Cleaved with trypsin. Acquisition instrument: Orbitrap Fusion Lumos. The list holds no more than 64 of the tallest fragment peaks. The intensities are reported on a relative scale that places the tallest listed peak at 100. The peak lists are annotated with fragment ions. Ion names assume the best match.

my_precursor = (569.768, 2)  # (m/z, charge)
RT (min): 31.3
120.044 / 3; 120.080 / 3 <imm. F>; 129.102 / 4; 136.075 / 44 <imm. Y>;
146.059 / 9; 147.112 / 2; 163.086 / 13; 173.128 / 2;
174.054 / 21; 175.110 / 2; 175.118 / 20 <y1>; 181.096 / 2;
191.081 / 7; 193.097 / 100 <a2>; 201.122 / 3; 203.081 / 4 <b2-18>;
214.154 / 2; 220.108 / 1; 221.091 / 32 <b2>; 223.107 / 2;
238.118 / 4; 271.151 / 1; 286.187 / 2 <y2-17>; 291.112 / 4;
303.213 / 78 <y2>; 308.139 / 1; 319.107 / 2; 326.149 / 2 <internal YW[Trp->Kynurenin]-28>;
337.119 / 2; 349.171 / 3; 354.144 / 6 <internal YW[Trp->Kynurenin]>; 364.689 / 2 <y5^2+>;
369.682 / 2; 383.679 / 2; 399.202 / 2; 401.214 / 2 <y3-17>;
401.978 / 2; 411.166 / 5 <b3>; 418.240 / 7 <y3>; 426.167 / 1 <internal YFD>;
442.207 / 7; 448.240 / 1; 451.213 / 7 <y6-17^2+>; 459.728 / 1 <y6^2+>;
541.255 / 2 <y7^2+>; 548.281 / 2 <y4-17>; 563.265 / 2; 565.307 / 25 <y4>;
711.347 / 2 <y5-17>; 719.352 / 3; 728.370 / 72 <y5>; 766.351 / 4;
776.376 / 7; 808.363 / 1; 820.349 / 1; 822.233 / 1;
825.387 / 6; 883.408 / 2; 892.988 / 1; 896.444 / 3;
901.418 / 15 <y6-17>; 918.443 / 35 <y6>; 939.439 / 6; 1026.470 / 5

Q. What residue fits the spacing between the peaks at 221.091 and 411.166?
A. A residue mass of 190.074, that of tryptophan (W) with oxidation to kynurenine, matches the observed gap of 190.075.

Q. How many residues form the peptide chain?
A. The peptide has 8 residues.

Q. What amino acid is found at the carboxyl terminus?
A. Residue: arginine (R).

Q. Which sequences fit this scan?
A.
  GYW[Trp->Kynurenin]YFDKR 90%

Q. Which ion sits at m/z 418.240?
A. The peak at m/z 418.240 comes from y3, that is, the last 3 residues (DKR), charge 1+.

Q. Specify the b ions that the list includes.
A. b2 and b3.

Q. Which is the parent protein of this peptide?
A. GldO (gldO, A5FIT2), residues 205 to 212 (shared; other genes: 1).

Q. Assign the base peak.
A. That peak, m/z 193.097, is a2: the first 2 residues (GY), charge 1+, minus CO.